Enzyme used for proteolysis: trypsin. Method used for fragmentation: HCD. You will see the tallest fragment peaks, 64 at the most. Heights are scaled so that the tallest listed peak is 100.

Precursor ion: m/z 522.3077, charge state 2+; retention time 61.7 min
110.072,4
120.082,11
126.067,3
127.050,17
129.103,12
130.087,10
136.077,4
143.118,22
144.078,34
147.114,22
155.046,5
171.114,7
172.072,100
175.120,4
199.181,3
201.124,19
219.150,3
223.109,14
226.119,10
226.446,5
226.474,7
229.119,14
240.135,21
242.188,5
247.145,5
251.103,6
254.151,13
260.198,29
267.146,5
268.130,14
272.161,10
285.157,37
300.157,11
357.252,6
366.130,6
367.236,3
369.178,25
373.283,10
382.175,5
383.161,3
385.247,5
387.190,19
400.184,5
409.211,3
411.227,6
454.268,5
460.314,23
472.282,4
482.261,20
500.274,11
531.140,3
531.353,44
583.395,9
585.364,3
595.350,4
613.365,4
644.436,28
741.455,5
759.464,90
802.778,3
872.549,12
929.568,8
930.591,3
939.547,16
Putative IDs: {"NGIDIASLLK": "50%", "NGLDIASLLK": "50%"}
Observed mass: 1042.601 Da
Peak assignments for the leading candidate: 129.103 [y1-H2O+], 130.087 [y1-NH3+], 143.118 [GI-CO internal], 144.078 [a2+], 147.114 [y1+], 155.046 [b2-NH3+], 171.114 [GI internal], 172.072 [b2+], 201.124 [SL internal], 229.119 [ID internal], 242.188 [y2-H2O+], 254.151 [IAS-H2O internal], 260.198 [y2+], 267.146 [b3-H2O+], 268.130 [b3-NH3+], 272.161 [IAS internal], 285.157 [b3+], 300.157 [DIA internal], 373.283 [y3+], 382.175 [b4-H2O+], 383.161 [b4-NH3+], 385.247 [IASL internal], 387.190 [DIAS internal], 400.184 [b4+], 460.314 [y4+], 531.353 [y5+], 644.436 [y6+], 741.455 [y7-H2O+], 759.464 [y7+], 872.549 [y8+], 929.568 [y9+]